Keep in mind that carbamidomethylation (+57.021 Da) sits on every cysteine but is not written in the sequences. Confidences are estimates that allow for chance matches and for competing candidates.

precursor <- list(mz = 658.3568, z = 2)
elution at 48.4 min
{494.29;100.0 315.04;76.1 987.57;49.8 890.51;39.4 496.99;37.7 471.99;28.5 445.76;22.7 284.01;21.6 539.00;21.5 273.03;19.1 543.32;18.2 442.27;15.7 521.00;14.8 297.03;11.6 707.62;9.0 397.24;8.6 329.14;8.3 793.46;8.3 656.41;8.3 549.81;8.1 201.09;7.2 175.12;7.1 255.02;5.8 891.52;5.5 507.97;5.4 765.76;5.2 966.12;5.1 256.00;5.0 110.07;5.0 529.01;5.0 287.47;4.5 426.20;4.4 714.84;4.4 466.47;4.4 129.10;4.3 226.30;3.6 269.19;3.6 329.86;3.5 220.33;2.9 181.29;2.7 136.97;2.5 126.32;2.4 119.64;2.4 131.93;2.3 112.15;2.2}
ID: AEQPPHLTPGIR 99%
PTMs: none
Chemical formula: C58H94N18O17
Theoretical neutral mass: 1314.7044 Da
Mass error: -4.1 ppm
Share of listed intensity explained: 49%
From protein: Phosphoserine phosphatase (PSPH, P78330)
Residues the ladder does not order: A1-E2, P9-I11
Ions assigned:
mz,ion
110.07,imm. H
175.12,y1
201.09,b2
329.14,b3
397.24,y7 2+
426.20,b4
442.27,y4
445.76,y8 2+
494.29,y9 2+
543.32,y5
549.81,y10-NH3 2+
656.41,y6
793.46,y7
890.51,y8
987.57,y9

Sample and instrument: The sample derives from Homo sapiens. The spectra were recorded with HCD fragmentation.